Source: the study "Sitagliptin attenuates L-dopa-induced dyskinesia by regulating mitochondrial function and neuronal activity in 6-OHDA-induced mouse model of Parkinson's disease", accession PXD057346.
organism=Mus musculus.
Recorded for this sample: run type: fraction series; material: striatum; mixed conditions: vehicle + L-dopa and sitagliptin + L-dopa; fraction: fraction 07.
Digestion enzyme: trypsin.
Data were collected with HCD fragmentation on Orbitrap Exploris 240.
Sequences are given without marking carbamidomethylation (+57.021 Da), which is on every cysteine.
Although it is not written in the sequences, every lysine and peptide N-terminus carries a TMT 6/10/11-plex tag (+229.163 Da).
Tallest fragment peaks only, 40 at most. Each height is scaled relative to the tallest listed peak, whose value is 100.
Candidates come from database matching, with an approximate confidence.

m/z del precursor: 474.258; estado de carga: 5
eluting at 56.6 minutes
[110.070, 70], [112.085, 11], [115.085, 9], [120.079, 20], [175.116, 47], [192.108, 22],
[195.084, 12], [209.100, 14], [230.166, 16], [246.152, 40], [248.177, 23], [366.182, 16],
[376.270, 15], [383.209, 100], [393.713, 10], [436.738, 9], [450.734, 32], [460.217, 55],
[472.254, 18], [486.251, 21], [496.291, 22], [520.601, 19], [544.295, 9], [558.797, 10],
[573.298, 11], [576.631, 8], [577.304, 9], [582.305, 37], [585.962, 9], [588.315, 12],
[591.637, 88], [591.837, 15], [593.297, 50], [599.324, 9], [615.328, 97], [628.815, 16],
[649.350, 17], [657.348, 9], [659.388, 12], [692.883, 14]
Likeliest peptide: DDIGRNAVDAFRVNVIHAR, almost certain, 99%
Molecular formula: C99[13C]4H168N33[15N]O30; Calculated monoisotopic mass: 2366.2770 Da; Backbone bonds with an ion: 14 of 18; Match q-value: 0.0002; From protein: AP-2 complex subunit mu (Ap2m1, P84091); Species: Mus musculus; Neutral mass: 2366.254 Da; Residues the ladder does not order: D1-D2, G4-R5, F11-R12, V13-N14
Ion assignments: 175.116: y1 +R, 246.152: y2 +A, 383.209: y3 +H, 192.108: y3++, 496.291: y4 +I, 591.837: y10++, 649.350: y11++ +D, 460.217: b2 +DD, 573.298: b3 +I, 393.713: b5++ +GR, 450.734: b6++ +N, 486.251: b7++ +A, 593.297: b9++ +VD, 628.815: b10++ +A, 520.601: b12+++ +FR, 591.637: b14+++ +VN, 366.182: y3-NH3, 209.100: internal HA, 110.070: H immonium, 112.085: R-NH3 immonium, 120.079: F immonium, 230.166: cleaved tag